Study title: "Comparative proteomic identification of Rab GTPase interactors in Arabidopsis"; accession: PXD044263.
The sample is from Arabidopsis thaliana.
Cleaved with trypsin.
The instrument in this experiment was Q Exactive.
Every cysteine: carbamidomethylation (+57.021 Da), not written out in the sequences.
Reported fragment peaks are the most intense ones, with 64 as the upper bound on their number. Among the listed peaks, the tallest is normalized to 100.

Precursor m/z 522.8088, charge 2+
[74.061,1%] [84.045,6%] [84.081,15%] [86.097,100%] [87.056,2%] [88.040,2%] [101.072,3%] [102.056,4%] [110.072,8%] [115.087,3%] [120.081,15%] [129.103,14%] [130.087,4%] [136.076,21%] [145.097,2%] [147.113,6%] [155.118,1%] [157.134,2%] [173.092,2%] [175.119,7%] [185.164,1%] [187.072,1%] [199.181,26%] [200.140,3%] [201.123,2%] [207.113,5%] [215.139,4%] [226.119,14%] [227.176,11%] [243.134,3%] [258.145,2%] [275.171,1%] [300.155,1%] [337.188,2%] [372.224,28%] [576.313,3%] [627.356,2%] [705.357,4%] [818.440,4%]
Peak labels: 147.113 -> y1 +K, 275.171 -> y2 +Q, 372.224 -> y3 +P, 576.313 -> y5 +GF, 705.357 -> y6 +E, 818.440 -> y7 +L, 227.176 -> b2 +LL, 129.103 -> y1-H2O, 130.087 -> y1-NH3, 258.145 -> y2-NH3, 199.181 -> a2, 187.072 -> int. EG, 215.139 -> int. LE-CO, 226.119 -> int. PQ, 243.134 -> int. LE, 300.155 -> int. LEG, 84.045 -> immonium E-H2O, 84.081 -> immonium K-NH3, 86.097 -> immonium L/I, 101.072 -> immonium Q, 102.056 -> immonium E, 120.081 -> immonium F
First choice: LLLEGFPQK [weak] / LLIEGFPQK [weak]